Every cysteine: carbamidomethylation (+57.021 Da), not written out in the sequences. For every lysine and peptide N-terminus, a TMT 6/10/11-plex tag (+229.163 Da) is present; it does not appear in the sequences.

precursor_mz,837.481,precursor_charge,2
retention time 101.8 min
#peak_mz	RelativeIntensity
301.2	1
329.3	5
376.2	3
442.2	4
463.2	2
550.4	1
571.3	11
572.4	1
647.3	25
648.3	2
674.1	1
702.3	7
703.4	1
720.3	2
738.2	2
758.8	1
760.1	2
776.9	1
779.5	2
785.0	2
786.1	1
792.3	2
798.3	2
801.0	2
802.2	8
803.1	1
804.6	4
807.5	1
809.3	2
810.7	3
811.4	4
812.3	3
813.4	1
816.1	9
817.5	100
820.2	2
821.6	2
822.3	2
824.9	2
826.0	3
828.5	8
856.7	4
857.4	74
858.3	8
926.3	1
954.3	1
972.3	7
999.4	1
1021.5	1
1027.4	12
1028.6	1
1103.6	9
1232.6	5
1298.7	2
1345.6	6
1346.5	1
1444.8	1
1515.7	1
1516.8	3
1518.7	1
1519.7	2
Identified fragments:
* 376.2 = y1+
* 463.2 = y2+
* 647.3 = y4+
* 857.4 = y6+
* 972.3 = y7+
* 1103.6 = y8+
* 1232.6 = y9+
* 1345.6 = y10+
* 329.3 = b1+
* 442.2 = b2+
* 571.3 = b3+
* 702.3 = b4+
* 817.5 = b5+
* 1027.4 = b7+
* 828.5 = precursor-H2O++
* 572.4 = b3+ iso1
* 648.3 = y4+ iso1
* 703.4 = b4+ iso1
* 858.3 = y6+ iso1
* 1346.5 = y10+ iso1
Candidate sequences:
#1 VLEMDPLPSSK - firm, 99%
Modified residues: only the fixed ones
Elemental formula: C69[13C]8H130N14[15N]2O22S
Theoretical neutral mass: 1672.9475 Da
Intensity explained: 76%
Bonds covered: 8 of 10
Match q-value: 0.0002
From protein: Spermatid perinuclear RNA-binding protein (Strbp, Q91WM1)
Location: 325-335
Precursor neutral mass: 1672.947 Da

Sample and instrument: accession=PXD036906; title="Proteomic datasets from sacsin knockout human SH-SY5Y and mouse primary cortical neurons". Species: Mus musculus. Digestion was done with trypsin. Fragmentation | CID. Fragment masses are of low resolution, good to about 0.5 m/z.